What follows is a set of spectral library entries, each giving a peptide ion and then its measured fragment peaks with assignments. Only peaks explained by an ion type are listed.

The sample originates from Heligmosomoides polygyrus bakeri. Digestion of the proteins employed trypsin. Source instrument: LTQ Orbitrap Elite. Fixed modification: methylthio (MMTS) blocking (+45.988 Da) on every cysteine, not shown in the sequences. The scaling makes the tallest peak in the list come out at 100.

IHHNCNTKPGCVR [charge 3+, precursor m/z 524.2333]
110.0705	15	H immonium
175.1187	4	y1
212.1387	2	TK-H2O internal
223.1548	9	a2
230.1495	5	TK internal
264.0469	1	NC internal
275.1253	4	HH internal
289.1329	18	y5^2
353.1804	2	y6^2
370.1955	2	b3-H2O
388.2084	7	b3
440.8559	5	y11^3
480.2077	9	y4
486.5391	31	y12^3
489.2127	4	b8-NH3^2
497.7248	2	b8^2
502.2536	2	b4
560.2321	4	y5-NH3
577.2587	100	y5
592.2463	11	y10^2
660.7755	59	y11^2
705.3549	5	y6
729.3031	4	y12^2
765.2938	5	b6
806.4019	3	y7
848.3298	6	b7-H2O
866.3400	5	b7
920.4429	2	y8
1069.4404	6	y9
1183.4844	4	y10
Probability correct: 0.99

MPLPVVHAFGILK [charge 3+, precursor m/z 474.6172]
104.0521	27	M immonium
110.0706	5	H immonium
147.1123	9	y1
169.1330	8	PV-CO internal
183.1488	33	PL-CO internal
197.1283	11	PV internal
201.1057	4	a2
211.1438	16	PL internal
229.1004	3	b2
260.1969	6	y2
310.2130	1	LPV internal
342.1847	7	b3
360.8916	3	y10^3
387.7216	1	b7^2
393.2376	6	y7^2
407.2675	2	PLPV internal
430.9352	12	y12^3
433.2559	3	PVVH internal
442.7716	10	y8^2
492.3064	4	y9^2
504.2946	3	PVVHA internal
525.2835	3	b10^2
540.8322	100	y10^2
577.3715	5	y5
597.3749	12	y11^2
645.9024	5	y12^2
648.4088	9	y6
651.3573	2	PVVHAF internal
785.4675	14	y7
884.5355	12	y8
983.6051	4	y9
1080.6561	18	y10
Probability correct: 0.99

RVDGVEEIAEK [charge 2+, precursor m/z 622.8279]
102.0545	26	E immonium
147.1121	99	y1
276.1551	48	y2
347.1924	56	y3
371.2036	36	b3
393.1934	24	b7^2
449.7350	20	b8^2
460.2768	23	y4
485.2513	11	b9^2
499.2986	18	a5
527.2934	10	b5
589.3206	8	y5
614.3080	67	prec-NH3^2
656.3325	23	b6
785.3787	100	b7
870.4650	14	a8
898.4639	55	b8
941.4991	16	a9
969.4938	75	b9
1098.5343	65	b10
Probability correct: 0.99

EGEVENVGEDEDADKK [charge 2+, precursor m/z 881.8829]
102.0541	2	a1
147.1123	5	y1
169.0602	4	b2-H2O
187.0709	6	b2
201.1234	1	EV-CO internal
214.1187	2	NV internal
229.1184	7	EV internal
275.2074	18	y2
286.1410	3	GEV internal
288.1161	2	a3
298.1037	13	b3-H2O
316.1141	41	b3
343.1617	6	VEN internal
390.2353	5	y3
397.1721	14	b4-H2O
415.1830	10	b4
461.2717	9	y4
526.2164	9	b5-H2O
544.2265	9	b5
576.3008	5	y5
610.2764	5	y11^2
641.2441	10	b6-NH3
658.2699	10	b6
665.7925	4	y12-H2O^2
674.7980	10	y12^2
705.3447	8	y6
724.3324	18	y13^2
739.3235	15	b7-H2O
757.3365	18	b7
788.8591	4	y14^2
820.3718	12	y7
872.8807	64	prec-H2O^2
949.4127	8	y8
988.4229	7	y9-H2O
1006.4333	100	y9
1105.5035	23	y10
1202.5200	6	y11-NH3
1219.5455	39	y11
1330.5795	8	y12-H2O
1348.5863	34	y12
1447.6648	6	y13
1488.5710	2	b14
Probability correct: 0.99